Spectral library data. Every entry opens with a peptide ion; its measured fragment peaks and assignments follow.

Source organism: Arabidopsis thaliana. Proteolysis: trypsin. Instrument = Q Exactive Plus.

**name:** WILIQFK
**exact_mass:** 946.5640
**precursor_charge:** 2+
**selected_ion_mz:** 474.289
          m/z    norm. int.    annotation
-----------------------------------------
      66.5811          8.36
      70.0659         14.36
      72.0814         18.27
      84.0813         21.15     imm K-NH3
      86.0969        100.00       imm L/I
      97.5154         17.94
     101.0710         18.52         imm Q
     102.0556         12.01
     120.0810         23.34         imm F
     129.1024         22.00        y1-H2O
     130.0654         18.40
     136.0756         28.30
     147.1124         16.92            y1
     159.0920         48.46         imm W
     170.0602         44.36
     175.1185         16.00
     200.1409         10.81
     212.1028         11.00
     227.1757         13.02       int. IL
     228.1345         39.23
     230.1129         27.69
     247.1394         28.32
     255.1484         22.83
     272.1759         63.33            a2
     274.0164          9.69
     292.8236          9.40
     294.1806         15.34            y2
     311.1714         16.38
     329.1828         10.25
     343.1711         12.14
     346.2083         10.76
     355.2333         10.88      int. LIQ
     405.2125         18.19        y3-NH3
     422.2409         11.59            y3
     439.2302         19.78
     535.3237         13.70            y4
     584.7153          8.73
     648.4071         36.16            y5
     761.4880         10.00            y6
     796.6565         10.90
Match confidence: firm, 99%

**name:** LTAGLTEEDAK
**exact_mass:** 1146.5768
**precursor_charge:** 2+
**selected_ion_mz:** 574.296
          m/z    norm. int.    annotation
-----------------------------------------
      84.0813         10.10     imm K-NH3
      86.0969        100.00       imm L/I
     125.1074          5.15
     129.1024         12.77        y1-H2O
     136.0760          8.38
     142.1227         19.57
     145.0970         10.80    int. TA-CO
     147.1129          8.70            y1
     152.1071          9.69
     169.1337          7.97
     171.1122          3.37       int. GL
     173.0915          8.96       int. TA
     173.1281          3.39
     187.1440         60.16            a2
     197.1283         36.74        b2-H2O
     215.1390         36.62            b2
     218.1498         17.93            y2
     230.1139          7.84      int. TAG
     242.1498          4.93      int. AGL
     268.1652         14.17        b3-H2O
     315.2030          5.19            a4
     325.1874          5.34        b4-H2O
     333.1758          8.36            y3
     343.1977          8.76            b4
     403.1977          3.54          y7²⁺
     450.2125          4.87
     462.2185         10.63            y4
     496.2117          5.20
     591.2632         11.99            y5
     631.3004          4.28
     692.3093         35.82            y6
     716.3061          5.76
     805.3937          9.13            y7
     806.3871          3.59
     862.4155         45.36            y8
     915.4261          4.29
     933.4528         62.89            y9
     991.4083          6.84
    1034.4999         20.75           y10
    1044.4779          3.51
Match confidence: firm, 99%